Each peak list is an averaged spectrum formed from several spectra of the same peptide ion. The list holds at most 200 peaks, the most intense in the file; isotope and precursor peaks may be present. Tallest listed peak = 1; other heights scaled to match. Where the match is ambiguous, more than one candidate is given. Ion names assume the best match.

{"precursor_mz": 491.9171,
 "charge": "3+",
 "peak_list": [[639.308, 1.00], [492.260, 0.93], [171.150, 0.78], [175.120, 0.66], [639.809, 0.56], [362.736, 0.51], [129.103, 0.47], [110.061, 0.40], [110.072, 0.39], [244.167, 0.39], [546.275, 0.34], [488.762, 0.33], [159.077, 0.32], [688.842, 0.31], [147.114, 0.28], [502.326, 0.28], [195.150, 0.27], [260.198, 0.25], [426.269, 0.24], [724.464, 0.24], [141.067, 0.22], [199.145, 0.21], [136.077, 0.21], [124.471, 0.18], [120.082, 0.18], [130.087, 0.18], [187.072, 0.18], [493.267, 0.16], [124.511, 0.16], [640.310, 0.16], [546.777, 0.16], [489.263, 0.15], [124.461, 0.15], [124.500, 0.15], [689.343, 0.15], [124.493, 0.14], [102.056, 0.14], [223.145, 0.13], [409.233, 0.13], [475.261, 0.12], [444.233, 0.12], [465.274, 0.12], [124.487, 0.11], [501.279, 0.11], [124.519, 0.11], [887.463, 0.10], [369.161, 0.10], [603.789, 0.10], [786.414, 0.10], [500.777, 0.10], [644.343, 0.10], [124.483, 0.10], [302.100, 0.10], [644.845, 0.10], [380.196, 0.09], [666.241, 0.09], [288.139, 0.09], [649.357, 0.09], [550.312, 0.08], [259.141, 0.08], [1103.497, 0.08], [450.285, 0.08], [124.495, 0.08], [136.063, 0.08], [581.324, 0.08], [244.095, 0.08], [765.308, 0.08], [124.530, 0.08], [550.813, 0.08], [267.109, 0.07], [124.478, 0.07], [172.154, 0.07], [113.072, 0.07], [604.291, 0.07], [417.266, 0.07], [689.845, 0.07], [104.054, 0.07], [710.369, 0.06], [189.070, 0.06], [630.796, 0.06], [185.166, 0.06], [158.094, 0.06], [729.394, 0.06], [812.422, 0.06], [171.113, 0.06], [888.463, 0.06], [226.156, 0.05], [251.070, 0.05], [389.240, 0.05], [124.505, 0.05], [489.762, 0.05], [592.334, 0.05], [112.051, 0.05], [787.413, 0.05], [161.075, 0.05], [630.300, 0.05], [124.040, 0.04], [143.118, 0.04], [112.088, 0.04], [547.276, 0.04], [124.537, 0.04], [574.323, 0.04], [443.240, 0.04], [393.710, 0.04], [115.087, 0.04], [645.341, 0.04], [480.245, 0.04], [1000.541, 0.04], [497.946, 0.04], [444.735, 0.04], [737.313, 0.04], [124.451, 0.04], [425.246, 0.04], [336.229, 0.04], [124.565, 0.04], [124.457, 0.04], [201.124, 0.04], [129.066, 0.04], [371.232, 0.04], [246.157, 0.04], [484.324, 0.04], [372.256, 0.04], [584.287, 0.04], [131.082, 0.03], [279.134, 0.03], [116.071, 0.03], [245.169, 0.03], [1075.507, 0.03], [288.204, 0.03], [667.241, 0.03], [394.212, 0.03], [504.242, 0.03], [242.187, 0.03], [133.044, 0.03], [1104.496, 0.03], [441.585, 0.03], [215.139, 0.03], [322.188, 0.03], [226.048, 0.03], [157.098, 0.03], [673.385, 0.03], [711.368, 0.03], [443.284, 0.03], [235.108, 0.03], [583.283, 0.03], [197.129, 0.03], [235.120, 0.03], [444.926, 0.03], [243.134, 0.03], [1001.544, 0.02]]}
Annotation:
- 175.120: y1
- 504.242: y4
- 729.394: y6
- 786.414: y7
- 393.710: y7(2+)
- 887.463: y8
- 444.233: y8(2+)
- 1000.541: y9
- 500.777: y9(2+)
- 550.312: y10(2+)
- 644.343: y12(2+)
- 187.072: b2
- 244.095: b3
- 158.094: y1-NH3
- 159.077: a2
- 102.056: immonium E
- 104.054: immonium M
- 112.088: immonium R-NH3
- 394.212: y7(2+) isotope
- 444.735: y8(2+) isotope
- 501.279: y9(2+) isotope
- 550.813: y10(2+) isotope
- 644.845: y12(2+) isotope
- 645.341: y12(2+) 2nd isotope
- 787.413: y7 isotope
- 888.463: y8 isotope
- 1001.544: y9 isotope
Proposed peptide: GEGMVLTGPKEAER - 90%
Modifications: none
Intensity explained: 15%
Bonds covered: 9 of 13
Source protein: DNA-directed RNA polymerase subunit beta' (rpoC, P0A8T7)
Position in protein: 522-535
Protein's organism: Escherichia coli
Stretches of unproven order: G1-E2, P9-K10, E11-E13

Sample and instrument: The sample analysed here came from Escherichia coli. The fragmentation method was HCD.